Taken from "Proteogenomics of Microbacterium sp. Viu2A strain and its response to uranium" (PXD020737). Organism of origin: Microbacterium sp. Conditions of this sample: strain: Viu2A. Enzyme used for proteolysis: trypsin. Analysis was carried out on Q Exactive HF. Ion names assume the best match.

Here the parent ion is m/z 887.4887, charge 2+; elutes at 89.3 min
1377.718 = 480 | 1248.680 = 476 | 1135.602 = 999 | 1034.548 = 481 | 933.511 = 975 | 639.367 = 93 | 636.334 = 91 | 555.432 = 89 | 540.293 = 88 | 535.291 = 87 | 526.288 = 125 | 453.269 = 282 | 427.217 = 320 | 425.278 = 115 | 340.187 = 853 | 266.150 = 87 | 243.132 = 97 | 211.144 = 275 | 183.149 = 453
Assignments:
ion	m/z
y5	535.291
y6 +T	636.334
y9 +PVT	933.511
y10 +T	1034.548
y11 +T	1135.602
y12 +I	1248.680
y13 +E	1377.718
b5	526.288
b6 +I	639.367
b3-H2O	266.150
internal PI-CO	183.149
internal PI	211.144
internal IE	243.132
internal PIE	340.187
internal SPIE	427.217
internal PIEI	453.269
Call: VSPIEITTPVTTTMGVK (probable, 90%)
Mods: none
Monoisotopic mass: 1772.9594 Da
Precursor mass error: +1.9 ppm
Share of listed intensity explained: 95%
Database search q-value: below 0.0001
Protein match: Uracil phosphoribosyltransferase (upp, A0ACD4B8R1)
Measured neutral mass: 1772.963 Da
Order not shown by the fragments: V1-I4, P9-T11, T13-K17